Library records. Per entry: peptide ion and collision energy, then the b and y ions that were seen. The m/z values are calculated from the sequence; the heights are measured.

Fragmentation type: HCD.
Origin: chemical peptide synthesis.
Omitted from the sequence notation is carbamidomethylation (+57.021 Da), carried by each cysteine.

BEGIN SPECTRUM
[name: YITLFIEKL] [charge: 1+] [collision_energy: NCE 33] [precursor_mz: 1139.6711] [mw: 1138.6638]
ProductMz | relative abundance | assignment
----- | ----- | -----
260.1969 | 34.01 | y2
277.1547 | 56.98 | b2
378.2024 | 100.00 | b3
389.2395 | 21.00 | y3
491.2864 | 37.99 | b4
502.3235 | 16.00 | y4
638.3548 | 40.99 | b5
649.3920 | 21.00 | y5
751.4389 | 10.00 | b6
762.4760 | 6.00 | y6
863.5237 | 7.00 | y7
1008.5764 | 4.00 | b8
END SPECTRUM

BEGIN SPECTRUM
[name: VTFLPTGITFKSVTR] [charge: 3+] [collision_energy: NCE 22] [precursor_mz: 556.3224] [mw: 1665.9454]
ProductMz | relative abundance | assignment
----- | ----- | -----
201.1234 | 20.00 | b2
348.1918 | 7.00 | b3
461.2758 | 8.00 | b4
555.3193 | 1.00 | y10^2
603.8457 | 100.00 | y11^2
660.3877 | 22.00 | y12^2
733.9219 | 89.99 | y13^2
784.4457 | 18.01 | y14^2
END SPECTRUM

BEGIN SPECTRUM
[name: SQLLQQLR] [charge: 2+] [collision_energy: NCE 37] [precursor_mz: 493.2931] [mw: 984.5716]
ProductMz | relative abundance | assignment
----- | ----- | -----
175.1190 | 25.00 | y1
216.0979 | 100.00 | b2
288.2030 | 8.00 | y2
329.1819 | 16.00 | b3
416.2616 | 16.00 | y3
544.3202 | 52.00 | y4
657.4042 | 75.00 | y5
770.4883 | 91.02 | y6
END SPECTRUM

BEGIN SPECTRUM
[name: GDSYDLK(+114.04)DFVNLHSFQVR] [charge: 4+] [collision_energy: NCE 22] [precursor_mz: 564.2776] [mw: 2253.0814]
ProductMz | relative abundance | assignment
----- | ----- | -----
173.0557 | 20.00 | b2
260.0877 | 6.00 | b3
367.2051 | 1.00 | y9^3
416.2279 | 4.00 | y10^3
443.7483 | 2.00 | y7^2
447.2036 | 7.00 | b7^2
454.5702 | 2.00 | y11^3
500.7698 | 18.01 | y8^2
504.7171 | 3.00 | b8^2
535.2828 | 32.01 | y12^3
538.1780 | 3.00 | b5
550.3040 | 38.99 | y9^2
572.9775 | 17.00 | y13^3
578.2513 | 1.00 | b9^2
611.3198 | 30.00 | y14^3
623.8382 | 26.00 | y10^2
636.3464 | 4.00 | y5
651.2620 | 5.00 | b6
665.6743 | 32.01 | y15^3
681.3517 | 77.98 | y11^2
694.6849 | 100.00 | y16^3
733.0273 | 2.00 | y17^3
802.4206 | 6.00 | y12^2
858.9626 | 2.00 | y13^2
893.4000 | 1.00 | b7
916.4761 | 4.00 | y14^2
1008.4269 | 2.00 | b8
END SPECTRUM

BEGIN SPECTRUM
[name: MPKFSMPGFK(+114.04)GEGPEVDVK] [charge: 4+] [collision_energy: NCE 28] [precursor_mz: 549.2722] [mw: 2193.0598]
ProductMz | relative abundance | assignment
----- | ----- | -----
147.1128 | 11.00 | y1
246.1812 | 32.01 | y2
343.6896 | 14.00 | y6^2
361.2082 | 7.00 | y3
361.6718 | 5.00 | b6^2
372.2003 | 15.00 | y7^2
460.2766 | 8.00 | y4
491.5842 | 12.00 | y13^3
586.3013 | 14.00 | y10^2
589.3192 | 13.00 | y5
591.2960 | 16.00 | b5
633.3121 | 5.00 | b10^2
650.3026 | 12.00 | b17^3
659.8355 | 8.00 | y11^2
686.3719 | 14.00 | y6
688.3463 | 35.01 | y12^2
722.3364 | 32.01 | b6
736.8726 | 100.00 | y13^2
743.3934 | 18.01 | y7
754.8549 | 3.00 | b13^2
867.9025 | 4.00 | b15^2
919.4431 | 4.00 | y16^2
929.4575 | 18.01 | y9
END SPECTRUM

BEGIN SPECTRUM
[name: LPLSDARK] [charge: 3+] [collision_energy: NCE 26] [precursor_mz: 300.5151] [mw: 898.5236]
ProductMz | relative abundance | assignment
----- | ----- | -----
187.6292 | 4.00 | y3^2
211.1441 | 18.99 | b2
288.6586 | 5.00 | y5^2
345.2007 | 45.00 | y6^2
374.2510 | 33.01 | y3
393.7271 | 15.00 | y7^2
489.2780 | 3.00 | y4
576.3100 | 20.00 | y5
689.3940 | 100.00 | y6
END SPECTRUM

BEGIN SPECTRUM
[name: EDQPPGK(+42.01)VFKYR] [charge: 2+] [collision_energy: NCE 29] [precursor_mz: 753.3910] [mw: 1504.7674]
ProductMz | relative abundance | assignment
----- | ----- | -----
175.1190 | 3.00 | y1
338.1823 | 2.00 | y2
373.1354 | 5.00 | b3
466.2773 | 2.00 | y3
518.8005 | 12.00 | y8^2
567.3269 | 100.00 | y9^2
613.3456 | 5.00 | y4
631.3562 | 5.00 | y10^2
712.4141 | 4.00 | y5
882.5196 | 2.00 | y6
939.5411 | 4.00 | y7
1036.5939 | 28.00 | y8
1133.6466 | 31.01 | y9
END SPECTRUM

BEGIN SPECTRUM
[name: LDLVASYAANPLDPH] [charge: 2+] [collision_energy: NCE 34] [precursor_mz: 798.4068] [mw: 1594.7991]
ProductMz | relative abundance | assignment
----- | ----- | -----
156.0768 | 26.00 | y1
229.1183 | 36.01 | b2
253.1295 | 100.00 | y2
342.2024 | 41.99 | b3
368.1565 | 13.00 | y3
481.2405 | 1.00 | y4
512.3079 | 2.00 | b5
578.2933 | 30.00 | y5
692.3362 | 5.00 | y6
763.3734 | 4.00 | y7
834.4105 | 5.00 | y8
997.4738 | 3.00 | y9
1084.5059 | 4.00 | y10
1155.5430 | 6.00 | y11
END SPECTRUM

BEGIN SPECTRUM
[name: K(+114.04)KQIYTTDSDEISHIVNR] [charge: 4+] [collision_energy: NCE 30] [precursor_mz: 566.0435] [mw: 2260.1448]
ProductMz | relative abundance | assignment
----- | ----- | -----
175.1190 | 6.00 | y1
250.1530 | 2.00 | b3^2
289.1619 | 13.00 | y2
306.6950 | 6.00 | b4^2
319.6903 | 8.00 | y5^2
363.2063 | 8.00 | y6^2
371.2401 | 6.00 | b2
388.2303 | 36.01 | y3
419.7483 | 7.00 | y7^2
438.7505 | 10.00 | b6^2
484.2696 | 13.00 | y8^2
489.2744 | 3.00 | b7^2
499.2987 | 25.00 | b3
501.3144 | 29.00 | y4
541.7831 | 17.00 | y9^2
546.7878 | 2.00 | b8^2
585.2991 | 66.99 | y10^2
612.3828 | 47.00 | b4
638.3733 | 25.00 | y5
642.8126 | 91.99 | y11^2
673.6762 | 3.00 | y17^3
693.3364 | 100.00 | y12^2
712.3386 | 2.00 | b11^2
725.4053 | 62.99 | y6
743.8602 | 97.02 | y13^2
775.4461 | 16.00 | b5
825.3919 | 15.00 | y14^2
838.4894 | 17.00 | y7
876.4938 | 6.00 | b6
881.9340 | 2.00 | y15^2
967.5320 | 8.00 | y8
1082.5588 | 6.00 | y9
1169.5909 | 5.00 | y10
1284.6179 | 4.00 | y11
END SPECTRUM

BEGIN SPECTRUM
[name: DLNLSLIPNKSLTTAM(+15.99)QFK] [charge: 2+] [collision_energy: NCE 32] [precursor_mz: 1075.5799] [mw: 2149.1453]
ProductMz | relative abundance | assignment
----- | ----- | -----
147.1128 | 5.95 | y1
229.1183 | 23.80 | b2
294.1812 | 14.28 | y2
343.1612 | 83.35 | b3
422.2398 | 3.57 | y3
456.2453 | 40.48 | b4
543.2773 | 40.48 | b5
569.2752 | 10.71 | y4
640.3123 | 11.90 | y5
656.3614 | 28.56 | b6
691.3608 | 13.10 | y12^2
741.3600 | 13.10 | y6
747.9029 | 4.76 | y13^2
769.4454 | 11.90 | b7
842.4077 | 15.48 | y7
955.4918 | 4.76 | y8
1042.5238 | 17.86 | y9
1170.6188 | 4.76 | y10
1284.6616 | 4.76 | y11
1381.7144 | 100.00 | y12
1494.7985 | 10.71 | y13
1607.8826 | 5.95 | y14
1694.9146 | 4.76 | y15
END SPECTRUM

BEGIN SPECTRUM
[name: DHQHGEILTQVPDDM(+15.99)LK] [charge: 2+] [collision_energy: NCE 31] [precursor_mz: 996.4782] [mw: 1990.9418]
ProductMz | relative abundance | assignment
----- | ----- | -----
253.0931 | 60.99 | b2
260.1969 | 5.00 | y2
381.1517 | 60.01 | b3
407.2323 | 14.00 | y3
518.2106 | 27.00 | b4
522.2592 | 16.00 | y4
629.8124 | 6.00 | b11^2
704.2747 | 37.99 | b6
734.3389 | 100.00 | y6
806.4060 | 6.00 | y14^2
817.3588 | 42.99 | b7
833.4073 | 20.00 | y7
930.4428 | 34.01 | b8
938.9647 | 31.01 | y16^2
1062.5135 | 16.00 | y9
1159.5491 | 39.99 | b10
1175.5977 | 7.00 | y10
1258.6174 | 58.01 | b11
1288.6818 | 7.00 | y11
1474.7457 | 18.01 | y13
1611.8047 | 7.00 | y14
END SPECTRUM